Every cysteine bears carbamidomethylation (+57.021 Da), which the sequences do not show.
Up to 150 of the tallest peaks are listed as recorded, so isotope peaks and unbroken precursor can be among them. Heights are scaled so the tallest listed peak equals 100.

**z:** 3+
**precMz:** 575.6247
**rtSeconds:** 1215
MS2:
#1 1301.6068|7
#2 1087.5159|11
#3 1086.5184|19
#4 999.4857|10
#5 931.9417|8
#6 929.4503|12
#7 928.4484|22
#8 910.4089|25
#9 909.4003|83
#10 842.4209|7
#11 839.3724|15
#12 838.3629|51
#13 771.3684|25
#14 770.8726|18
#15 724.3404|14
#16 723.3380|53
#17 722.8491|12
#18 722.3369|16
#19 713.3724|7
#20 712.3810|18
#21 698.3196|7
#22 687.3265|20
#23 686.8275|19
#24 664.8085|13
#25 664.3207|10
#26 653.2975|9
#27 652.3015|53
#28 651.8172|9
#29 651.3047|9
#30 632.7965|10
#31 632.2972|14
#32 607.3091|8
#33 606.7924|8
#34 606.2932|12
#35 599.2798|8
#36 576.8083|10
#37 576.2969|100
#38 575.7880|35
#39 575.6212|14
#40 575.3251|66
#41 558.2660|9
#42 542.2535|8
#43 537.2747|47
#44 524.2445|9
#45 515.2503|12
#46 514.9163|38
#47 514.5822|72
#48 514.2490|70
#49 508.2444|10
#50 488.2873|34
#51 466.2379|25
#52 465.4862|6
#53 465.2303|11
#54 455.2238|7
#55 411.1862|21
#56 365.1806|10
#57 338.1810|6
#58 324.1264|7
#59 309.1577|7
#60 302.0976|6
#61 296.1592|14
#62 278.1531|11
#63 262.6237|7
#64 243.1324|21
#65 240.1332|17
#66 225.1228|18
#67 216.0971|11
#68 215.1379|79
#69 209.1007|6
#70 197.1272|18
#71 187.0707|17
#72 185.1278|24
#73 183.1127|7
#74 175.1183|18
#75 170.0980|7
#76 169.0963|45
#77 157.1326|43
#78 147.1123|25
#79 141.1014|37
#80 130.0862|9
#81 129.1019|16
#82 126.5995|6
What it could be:
  LAPAASQSASESHPLMK	high
Modifications: none
Theoretical neutral mass: 1723.8563 Da
Precursor mass error: -2.3 ppm
Explained intensity: 35%
Bond coverage: 11 of 16
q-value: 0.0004
From protein: SWI/SNF chromatin remodeling complex subunit swsn-7 (swsn-7, Q09441)
Protein's organism: Caenorhabditis elegans
Precursor neutral mass: 1723.852 Da
Matched peaks: 129.1019 y1-H2O, 130.0862 y1-NH3, 147.1123 y1, 157.1326 a2, 185.1278 b2, 240.1332 internal-APA, 278.1531 y2, 455.2238 internal-PAASQ, 488.2873 y4, 514.2490 y15(3+), 514.5822 y15(3+) iso1, 514.9163 y15(3+) iso2, 515.2503 y15(3+) iso3, 542.2535 internal-PAASQS, 575.6212 p(3+), 599.2798 y11-NH3(2+), 651.3047 y12(2+), 686.8275 y13(2+), 687.3265 y13(2+) iso1, 712.3810 y6, 722.3369 y14(2+), 770.8726 y15(2+), 771.3684 y15(2+) iso1, 928.4484 y8, 929.4503 y8 iso1, 999.4857 y9, 1086.5184 y10, 1087.5159 y10 iso1, 1301.6068 y12

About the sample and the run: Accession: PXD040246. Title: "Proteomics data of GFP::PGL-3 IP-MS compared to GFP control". Sample organism: Caenorhabditis elegans. Conditions of this sample: material: embryos; treatment: heat stress (26 °C); extract: GFP-Trap immunoprecipitation. The sample was digested using trypsin. Instrument used: Orbitrap Exploris 480. Fragmentation used: HCD.